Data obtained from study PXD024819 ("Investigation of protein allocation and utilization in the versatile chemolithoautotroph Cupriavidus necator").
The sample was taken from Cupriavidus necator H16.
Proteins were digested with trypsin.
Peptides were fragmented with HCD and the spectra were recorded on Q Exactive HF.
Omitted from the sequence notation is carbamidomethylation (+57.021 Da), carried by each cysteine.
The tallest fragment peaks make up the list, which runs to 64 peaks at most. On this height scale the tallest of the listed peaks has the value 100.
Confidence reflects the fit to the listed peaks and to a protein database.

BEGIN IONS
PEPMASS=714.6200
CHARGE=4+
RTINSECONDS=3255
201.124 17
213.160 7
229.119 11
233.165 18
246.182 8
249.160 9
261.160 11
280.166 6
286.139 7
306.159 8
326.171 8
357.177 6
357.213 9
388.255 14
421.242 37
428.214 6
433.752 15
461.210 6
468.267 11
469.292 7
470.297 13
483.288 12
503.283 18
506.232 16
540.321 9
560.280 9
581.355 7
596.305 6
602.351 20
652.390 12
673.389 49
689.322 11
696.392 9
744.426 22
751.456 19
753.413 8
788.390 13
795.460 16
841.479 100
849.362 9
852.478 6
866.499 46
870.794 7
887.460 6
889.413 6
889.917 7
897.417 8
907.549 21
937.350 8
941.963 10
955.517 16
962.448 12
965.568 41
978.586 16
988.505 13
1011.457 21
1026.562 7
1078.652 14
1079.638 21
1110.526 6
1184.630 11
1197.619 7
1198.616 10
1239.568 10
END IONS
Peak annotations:
- y4, 468.267
- y5, 581.355
- y6, 652.390
- y7, 751.456
- y9, 907.549
- y10, 978.586
- y11, 1079.638
- y11++, 540.321
- b8, 897.417
- b9, 1011.457
- b9++, 506.232
- b10, 1110.526
- b11, 1239.568
- b3-CH4SO, 326.171
Suggested sequence: LM(ox)EHAGLENVEYFNLTAGVVALHVGR (fairly confident, 90%)
Precursor error: +2.6 ppm
Intensity explained: 20%
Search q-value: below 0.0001
Source protein: Ubiquinone/menaquinone biosynthesis C-methyltransferase UbiE (ubiE, Q0KEH6)
Position in protein: 216-241
Taxon: Cupriavidus necator
Order taken from the database: L1-E8, Y12-L15, G18-V19, H23-R26